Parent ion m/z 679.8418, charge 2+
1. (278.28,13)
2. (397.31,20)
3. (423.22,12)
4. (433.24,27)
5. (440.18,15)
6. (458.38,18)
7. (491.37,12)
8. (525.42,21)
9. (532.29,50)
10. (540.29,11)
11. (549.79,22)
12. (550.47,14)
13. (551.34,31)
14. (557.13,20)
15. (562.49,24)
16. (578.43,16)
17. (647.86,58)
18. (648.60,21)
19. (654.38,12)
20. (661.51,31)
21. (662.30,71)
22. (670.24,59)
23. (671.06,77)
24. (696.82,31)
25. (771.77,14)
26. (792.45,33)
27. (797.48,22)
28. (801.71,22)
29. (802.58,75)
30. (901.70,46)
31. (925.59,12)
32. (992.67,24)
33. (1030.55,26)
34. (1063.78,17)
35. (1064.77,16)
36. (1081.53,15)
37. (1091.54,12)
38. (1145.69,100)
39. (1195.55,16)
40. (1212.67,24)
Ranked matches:
1. VNDEVNYQLMK(+6.02) [99%]
Elemental formula: C52[13C]6H93N15O20S
Calculated monoisotopic mass: 1357.6643 Da
Explained intensity: 38%
Cleavages seen: 6 of 10
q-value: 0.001
Neutral mass: 1357.669 Da
Residues the ladder does not order: V1-N2, N6-Y7, L9-K11
Ions assigned: 397.31 [y_3]; 525.42 [y_4]; 802.58 [y_6]; 901.70 [y_7]; 1030.55 [y_8]; 1145.69 [y_9]; 458.38 [b_4]; 557.13 [b_5]; 440.18 [b_4-H2O]; 540.29 [b_5-NH3]; 654.38 [b_6-NH3]; 671.06 [p-H2O(2+)]

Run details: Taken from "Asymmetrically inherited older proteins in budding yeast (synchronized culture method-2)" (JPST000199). Source organism: Saccharomyces cerevisiae. enzyme=trypsin. The instrument was LTQ Orbitrap. Fragment tolerance: 0.5 m/z.